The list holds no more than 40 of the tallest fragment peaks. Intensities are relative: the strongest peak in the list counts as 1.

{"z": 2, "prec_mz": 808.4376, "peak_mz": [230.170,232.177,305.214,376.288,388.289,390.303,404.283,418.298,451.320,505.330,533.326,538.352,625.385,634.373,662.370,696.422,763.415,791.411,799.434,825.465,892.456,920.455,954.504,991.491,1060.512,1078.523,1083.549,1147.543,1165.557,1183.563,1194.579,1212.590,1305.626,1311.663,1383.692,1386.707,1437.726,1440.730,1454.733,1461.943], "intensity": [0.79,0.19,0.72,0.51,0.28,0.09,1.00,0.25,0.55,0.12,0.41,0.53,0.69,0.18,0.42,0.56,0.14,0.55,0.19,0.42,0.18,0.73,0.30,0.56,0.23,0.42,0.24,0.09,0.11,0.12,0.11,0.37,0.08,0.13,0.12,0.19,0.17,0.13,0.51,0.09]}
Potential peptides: {"[TMTpro]-VEEEEASSK[TMTpro]": "99%"}
Share of listed intensity explained: 77% | Bond coverage: 8 of 8 | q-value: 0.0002 | Measured neutral mass: 1614.861 Da | Residues the ladder does not order: none
Peak annotations:
ion	m/z
tag ion	305.214
a1	376.288
b1	404.283
y1	451.320
a2	505.330
b2	533.326
y2	538.352
y3	625.385
a3	634.373
b3	662.370
y4	696.422
a4	763.415
b4	791.411
parent-H2O(2+)	799.434
y5	825.465
a5	892.456
b5	920.455
y6	954.504
b6	991.491
b7-H2O	1060.512
b7	1078.523
y7	1083.549
b8-H2O	1147.543
b8	1165.557
y8-H2O	1194.579
y8	1212.590

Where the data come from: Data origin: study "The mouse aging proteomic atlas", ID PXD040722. Material from Mus musculus was analysed. The protein sample was treated with trypsin for digestion. Acquired on Orbitrap Fusion Lumos.